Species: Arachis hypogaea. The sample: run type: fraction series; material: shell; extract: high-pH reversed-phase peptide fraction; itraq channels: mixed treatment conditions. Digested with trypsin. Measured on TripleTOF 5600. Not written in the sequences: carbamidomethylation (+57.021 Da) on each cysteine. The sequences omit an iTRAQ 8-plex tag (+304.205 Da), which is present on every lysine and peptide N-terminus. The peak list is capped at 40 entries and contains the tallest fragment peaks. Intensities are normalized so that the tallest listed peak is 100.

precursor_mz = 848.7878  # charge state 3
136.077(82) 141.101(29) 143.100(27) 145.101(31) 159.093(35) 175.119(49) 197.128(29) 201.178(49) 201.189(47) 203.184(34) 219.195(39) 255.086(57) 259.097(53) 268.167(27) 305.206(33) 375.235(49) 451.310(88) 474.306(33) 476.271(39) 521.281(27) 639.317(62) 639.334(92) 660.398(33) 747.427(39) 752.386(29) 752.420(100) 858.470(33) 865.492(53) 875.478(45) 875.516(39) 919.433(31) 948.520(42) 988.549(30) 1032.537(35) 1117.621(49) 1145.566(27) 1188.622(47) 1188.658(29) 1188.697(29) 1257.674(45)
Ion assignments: {"y1 +R": 175.119, "y3 +TV": 375.235, "y4 +V": 474.306, "y6 +SV": 660.398, "y7 +S": 747.427, "y8 +Q": 875.478, "y10 +EL": 1117.621, "y11 +A": 1188.658, "b2 +GN": 476.271, "b3 +Y": 639.334, "b4 +L": 752.420, "b5 +L": 865.492, "b8 +TQY": 1257.674, "y8-NH3": 858.470, "Y immonium": 136.077}
Shortlist:
#1 GNYLLTQYVAELQSSVVTVR | 99%
Mods: only the fixed ones | Calculated monoisotopic mass: 2543.3902 Da